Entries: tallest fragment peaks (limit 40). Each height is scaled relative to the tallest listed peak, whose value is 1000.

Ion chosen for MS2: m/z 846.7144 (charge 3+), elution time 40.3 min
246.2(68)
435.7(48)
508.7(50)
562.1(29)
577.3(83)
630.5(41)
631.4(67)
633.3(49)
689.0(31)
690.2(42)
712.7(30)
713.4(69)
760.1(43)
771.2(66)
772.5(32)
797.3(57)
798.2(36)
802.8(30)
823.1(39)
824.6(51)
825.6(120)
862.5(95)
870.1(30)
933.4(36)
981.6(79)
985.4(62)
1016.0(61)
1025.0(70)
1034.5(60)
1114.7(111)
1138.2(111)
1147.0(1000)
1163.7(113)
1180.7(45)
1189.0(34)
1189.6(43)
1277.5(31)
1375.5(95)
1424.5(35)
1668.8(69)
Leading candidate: [+304.2071]-EQAGGDATENFEDVGHST[+27.9949]DAR
Est. probability: 60%
Could also be: [+304.2071]-EQAGGDATENFEDVGHS[+27.9949]TDAR (25%)
The peaks do not settle the modification site.
Organism: Mus musculus
Fragment matches, assuming the first:
* 246.2 = y2
* 435.7 = y8++
* 577.3 = y5
* 631.4 = y11++
* 633.3 = b3
* 690.2 = b4
* 771.2 = y7
* 862.5 = b6
* 933.4 = b7
* 981.6 = b16++
* 985.4 = y9
* 1016.0 = b17-H2O++
* 1025.0 = b17++
* 1034.5 = b8
* 1114.7 = y10
* 1138.2 = b19-H2O++
* 1147.0 = b19++
* 1163.7 = b9
* 1277.5 = b10
* 1375.5 = y12
* 1668.8 = b13

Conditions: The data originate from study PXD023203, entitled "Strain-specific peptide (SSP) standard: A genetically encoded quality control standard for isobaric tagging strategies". Sample organism: Mus musculus. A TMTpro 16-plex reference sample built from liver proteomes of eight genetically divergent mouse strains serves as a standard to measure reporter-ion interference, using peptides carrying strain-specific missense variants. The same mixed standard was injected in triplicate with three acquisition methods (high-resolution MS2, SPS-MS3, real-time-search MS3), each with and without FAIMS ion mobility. Sample details: material: liver; mixed channels: liver from 8 mouse strains (129S1/SvImJ, A/J, C57BL/6J, CAST/EiJ, NOD/ShiLtJ, NZO/HlLtJ, PWK/PhJ, WSB/EiJ). The digesting enzyme was trypsin. The instrument was Orbitrap Eclipse, and the fragmentation method was CID. Fragment masses are of low resolution, good to about 0.5 m/z.